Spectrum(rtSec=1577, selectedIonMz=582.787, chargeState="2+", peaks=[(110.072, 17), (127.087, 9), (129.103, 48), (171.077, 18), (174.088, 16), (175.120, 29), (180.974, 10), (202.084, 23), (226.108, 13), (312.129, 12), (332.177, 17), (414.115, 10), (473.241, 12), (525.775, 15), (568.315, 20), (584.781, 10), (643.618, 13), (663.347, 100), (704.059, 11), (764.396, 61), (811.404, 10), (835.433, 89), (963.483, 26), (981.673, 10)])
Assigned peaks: 174.088 [a(2)] | 175.120 [y(1)] | 202.084 [b(2)] | 312.129 [b(3)-18] | 332.177 [y(5)^2] | 473.241 [y(8)-18^2] | 663.347 [y(5)] | 764.396 [y(6)] | 835.433 [y(7)] | 963.483 [y(8)]
Candidate: NSQATPEVYR [high, 99%]
Modified residues: none; Matched intensity: 64%; Bonds covered: 5 of 9; Taxon: Pogona vitticeps; Observed mass: 1163.559 Da

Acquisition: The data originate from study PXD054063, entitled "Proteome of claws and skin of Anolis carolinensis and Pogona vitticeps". Species listed for the study: Anolis carolinensis and Pogona vitticeps. Recorded for this sample: material: back skin. The sample was digested using trypsin. Measured on Orbitrap Exploris 480 (HCD).